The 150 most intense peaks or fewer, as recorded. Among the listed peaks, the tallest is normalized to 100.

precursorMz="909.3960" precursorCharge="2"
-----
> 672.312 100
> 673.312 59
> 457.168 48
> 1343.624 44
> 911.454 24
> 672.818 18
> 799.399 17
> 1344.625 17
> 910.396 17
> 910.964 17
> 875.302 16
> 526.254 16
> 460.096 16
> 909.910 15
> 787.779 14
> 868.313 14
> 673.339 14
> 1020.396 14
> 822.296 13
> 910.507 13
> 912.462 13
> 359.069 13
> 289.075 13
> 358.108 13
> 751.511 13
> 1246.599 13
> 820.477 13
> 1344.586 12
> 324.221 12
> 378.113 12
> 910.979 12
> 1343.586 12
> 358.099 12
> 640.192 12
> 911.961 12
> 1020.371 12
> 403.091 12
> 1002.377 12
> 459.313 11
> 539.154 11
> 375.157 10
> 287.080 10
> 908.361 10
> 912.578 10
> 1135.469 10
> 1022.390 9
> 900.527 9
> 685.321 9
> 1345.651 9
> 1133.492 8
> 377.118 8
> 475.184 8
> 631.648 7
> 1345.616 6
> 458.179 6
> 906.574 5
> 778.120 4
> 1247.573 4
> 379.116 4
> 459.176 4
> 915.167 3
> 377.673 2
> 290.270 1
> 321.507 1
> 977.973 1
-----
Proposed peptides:
  (ac)-MDSVPLIC(cam)DYGSGFSK (0.90)
Mods: acetylation on the N-terminus and carbamidomethylation on C8
Formula: C79H120N18O27S2
Backbone bonds with an ion: 3 of 15
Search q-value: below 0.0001
Measured neutral mass: 1816.777 Da
Residues the ladder does not order: M1-V4, P5-L6, C8-K16
Labelled peaks: y12++ (672.31), b4-H2O (457.17), y12 (1343.62), y12++ iso1 (672.82), y12 iso1 (1344.63), y9 (1020.40), b3-H2O (358.11), y9-H2O (1002.38), b6 (685.32), y10 (1133.49), b4 (475.18)

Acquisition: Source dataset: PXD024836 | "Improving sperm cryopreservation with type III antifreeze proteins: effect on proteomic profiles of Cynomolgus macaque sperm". The sample: organism: Macaca fascicularis; material: sperm. Protein cleavage by trypsin. Recorded on timsTOF Pro.